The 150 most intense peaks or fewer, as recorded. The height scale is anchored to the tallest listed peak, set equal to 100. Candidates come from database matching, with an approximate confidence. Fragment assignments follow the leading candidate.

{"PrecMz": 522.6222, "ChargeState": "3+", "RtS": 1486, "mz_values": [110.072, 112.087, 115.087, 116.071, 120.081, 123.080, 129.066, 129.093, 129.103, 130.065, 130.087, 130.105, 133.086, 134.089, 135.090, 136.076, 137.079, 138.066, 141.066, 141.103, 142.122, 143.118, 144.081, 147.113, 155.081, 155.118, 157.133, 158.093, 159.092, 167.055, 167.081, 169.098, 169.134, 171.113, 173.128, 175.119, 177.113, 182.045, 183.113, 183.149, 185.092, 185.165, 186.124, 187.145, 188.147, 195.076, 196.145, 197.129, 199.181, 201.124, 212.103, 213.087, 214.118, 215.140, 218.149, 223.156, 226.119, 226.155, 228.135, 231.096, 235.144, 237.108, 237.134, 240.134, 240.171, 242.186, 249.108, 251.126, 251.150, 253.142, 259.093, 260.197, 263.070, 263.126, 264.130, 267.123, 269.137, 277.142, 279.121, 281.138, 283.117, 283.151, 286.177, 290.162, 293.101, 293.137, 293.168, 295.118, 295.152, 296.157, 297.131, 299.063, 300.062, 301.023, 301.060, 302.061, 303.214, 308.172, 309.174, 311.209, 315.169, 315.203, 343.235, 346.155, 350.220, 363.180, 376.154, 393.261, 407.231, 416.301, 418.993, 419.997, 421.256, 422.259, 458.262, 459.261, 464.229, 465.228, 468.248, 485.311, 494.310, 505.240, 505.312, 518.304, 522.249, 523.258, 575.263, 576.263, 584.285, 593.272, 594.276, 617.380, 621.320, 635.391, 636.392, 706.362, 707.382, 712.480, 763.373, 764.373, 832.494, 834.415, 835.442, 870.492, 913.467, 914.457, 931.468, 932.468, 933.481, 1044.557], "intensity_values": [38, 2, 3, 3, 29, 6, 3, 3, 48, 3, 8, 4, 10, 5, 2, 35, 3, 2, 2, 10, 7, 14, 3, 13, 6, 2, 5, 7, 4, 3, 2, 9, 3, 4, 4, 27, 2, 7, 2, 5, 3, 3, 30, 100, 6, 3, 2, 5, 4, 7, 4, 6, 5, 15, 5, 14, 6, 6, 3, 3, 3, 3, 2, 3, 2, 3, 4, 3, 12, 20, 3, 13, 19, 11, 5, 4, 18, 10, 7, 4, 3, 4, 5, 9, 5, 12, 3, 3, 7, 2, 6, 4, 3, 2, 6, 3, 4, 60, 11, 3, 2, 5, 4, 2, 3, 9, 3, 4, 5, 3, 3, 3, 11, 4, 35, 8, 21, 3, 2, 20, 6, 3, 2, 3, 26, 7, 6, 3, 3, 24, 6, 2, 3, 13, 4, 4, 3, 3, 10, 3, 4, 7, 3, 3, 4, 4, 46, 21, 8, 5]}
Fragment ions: y(1) at 175.119, y(3) at 363.180, y(4) at 464.229, y(5) at 593.272, y(6) at 706.362, y(7) at 763.373, y(8) at 834.415, y(9) at 931.468, y(10) at 1044.557, b(2) at 215.140, b(3) at 286.177, b(6) at 635.391, y(1)-NH3 at 158.093, y(3)-NH3 at 346.155, y(5)-H2O at 575.263, y(9)-H2O at 913.467, b(2)-H2O at 197.129, b(6)-H2O at 617.380, a(2) at 187.145, int(PAG) at 226.119, int(AVH) at 308.172, int(VHI) at 350.220, int(IAVH) at 421.256, int(PAGIE) at 468.248, H immonium at 110.072, R-NH3 immonium at 112.087, a(2) iso1 at 188.147, int(AVH) iso1 at 309.174, int(IAVH) iso1 at 422.259, y(4) iso1 at 465.228, y(5)-H2O iso1 at 576.263, y(5) iso1 at 594.276, b(6) iso1 at 636.392, y(7) iso1 at 764.373, y(9) iso1 at 932.468
Proposed sequence: TIAVHIPAGIETGMR
Match confidence: 99%
Calculated mass: 1564.8395 Da
Precursor error: +3.3 ppm
Intensity explained: 39%
Bonds covered: 11 of 14
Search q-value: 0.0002
Source protein: Chaperone protein DnaJ (dnaJ, A0A0K2GD60)
Protein positions: 218-232
Species: Nitrospira moscoviensis
Neutral mass: 1564.845 Da

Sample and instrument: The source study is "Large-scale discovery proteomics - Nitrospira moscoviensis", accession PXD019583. Sampled organism(s): Nitrospira moscoviensis. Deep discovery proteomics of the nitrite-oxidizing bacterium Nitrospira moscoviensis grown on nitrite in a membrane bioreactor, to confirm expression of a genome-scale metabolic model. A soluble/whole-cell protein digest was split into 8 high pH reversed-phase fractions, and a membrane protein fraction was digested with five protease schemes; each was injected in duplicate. Conditions of this sample: strain: M-1; genome: NZ_CP011801.1; material: cells; medium: NOB mineral salts medium with nitrite; setting: membrane bioreactor, steady state; extract: membrane protein fraction (DDM solubilised). Proteolysis was carried out with trypsin. These spectra were measured on Q Exactive.